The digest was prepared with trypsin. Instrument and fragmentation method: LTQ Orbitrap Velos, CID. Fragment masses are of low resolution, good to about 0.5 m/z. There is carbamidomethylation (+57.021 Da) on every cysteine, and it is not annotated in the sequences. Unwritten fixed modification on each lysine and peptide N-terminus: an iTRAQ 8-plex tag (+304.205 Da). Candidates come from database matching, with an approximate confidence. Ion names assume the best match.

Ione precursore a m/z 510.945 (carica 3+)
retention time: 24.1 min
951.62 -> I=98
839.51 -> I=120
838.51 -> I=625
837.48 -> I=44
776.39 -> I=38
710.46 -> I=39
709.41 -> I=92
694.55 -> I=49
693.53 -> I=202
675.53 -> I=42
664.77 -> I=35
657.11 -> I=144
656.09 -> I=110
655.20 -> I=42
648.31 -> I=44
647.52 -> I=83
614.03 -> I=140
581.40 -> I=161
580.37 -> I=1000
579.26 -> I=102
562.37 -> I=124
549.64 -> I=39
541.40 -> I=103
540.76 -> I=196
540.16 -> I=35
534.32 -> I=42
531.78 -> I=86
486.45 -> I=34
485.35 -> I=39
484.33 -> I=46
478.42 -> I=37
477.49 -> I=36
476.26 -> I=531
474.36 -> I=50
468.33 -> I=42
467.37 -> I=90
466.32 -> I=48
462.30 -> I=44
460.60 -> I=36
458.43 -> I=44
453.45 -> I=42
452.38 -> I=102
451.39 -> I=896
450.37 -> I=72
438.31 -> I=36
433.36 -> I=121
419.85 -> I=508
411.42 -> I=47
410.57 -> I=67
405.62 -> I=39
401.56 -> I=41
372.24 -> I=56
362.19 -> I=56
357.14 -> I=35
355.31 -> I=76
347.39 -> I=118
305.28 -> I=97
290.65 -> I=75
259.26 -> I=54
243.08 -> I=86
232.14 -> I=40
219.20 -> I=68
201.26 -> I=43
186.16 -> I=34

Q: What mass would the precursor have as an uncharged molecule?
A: Multiplying (m/z − 1.00728) by 3 gives a neutral mass of 1529.813 Da.

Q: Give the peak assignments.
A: [(451.39, "y1"), (693.53, "y3"), (347.39, "y3^2+"), (433.36, "b2"), (709.41, "b4"), (355.31, "b4^2+"), (838.51, "b5"), (419.85, "b5^2+"), (675.53, "y3-H2O"), (562.37, "b3-H2O"), (531.78, "b7-H2O^2+"), (467.37, "b6-H2O^2+ or y5-H2O^2+"), (476.26, "y5^2+ or b6^2+"), (540.76, "b7^2+ or y6-H2O^2+"), (580.37, "b3 or y2"), (951.62, "y5 or b6"), (452.38, "y1 M+1"), (694.55, "y3 M+1"), (710.46, "b4 M+1"), (839.51, "b5 M+1")]

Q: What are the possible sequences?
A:
1. GAM[+15.9949]EELEK (secure)

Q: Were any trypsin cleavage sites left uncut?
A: No, none.